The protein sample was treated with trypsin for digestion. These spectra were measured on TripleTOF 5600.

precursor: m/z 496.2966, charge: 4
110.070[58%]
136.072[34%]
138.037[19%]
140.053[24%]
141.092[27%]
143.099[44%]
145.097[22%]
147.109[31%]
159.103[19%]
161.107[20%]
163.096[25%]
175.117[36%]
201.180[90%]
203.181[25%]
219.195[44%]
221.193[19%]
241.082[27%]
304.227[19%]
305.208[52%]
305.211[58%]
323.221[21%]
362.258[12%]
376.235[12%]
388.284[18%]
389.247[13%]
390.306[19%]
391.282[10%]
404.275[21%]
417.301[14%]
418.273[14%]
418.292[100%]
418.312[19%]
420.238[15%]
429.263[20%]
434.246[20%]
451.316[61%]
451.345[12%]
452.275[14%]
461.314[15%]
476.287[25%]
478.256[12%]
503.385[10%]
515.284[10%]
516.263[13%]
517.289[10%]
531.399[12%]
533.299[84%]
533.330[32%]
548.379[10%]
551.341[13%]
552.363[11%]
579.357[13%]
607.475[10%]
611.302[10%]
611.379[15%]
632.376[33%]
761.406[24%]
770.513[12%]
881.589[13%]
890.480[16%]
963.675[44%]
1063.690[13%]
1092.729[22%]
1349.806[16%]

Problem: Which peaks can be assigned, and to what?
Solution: 175.117 [y1], 305.211 [whole tag], 389.247 [y3], 418.292 [b1], 503.385 [a2], 515.284 [y5-H2O], 533.299 [y5], 611.379 [b5^2], 632.376 [y6], 761.406 [y7], 963.675 [b3], 1092.729 [b4]

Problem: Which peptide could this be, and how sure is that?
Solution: [iTRAQ8plex]-ILK[iTRAQ8plex]EEEVGSTIR (confident)

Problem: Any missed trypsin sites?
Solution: 1 in total, after K3.

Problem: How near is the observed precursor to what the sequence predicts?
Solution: Error in ppm: -4.8 (calculated m/z 496.2990).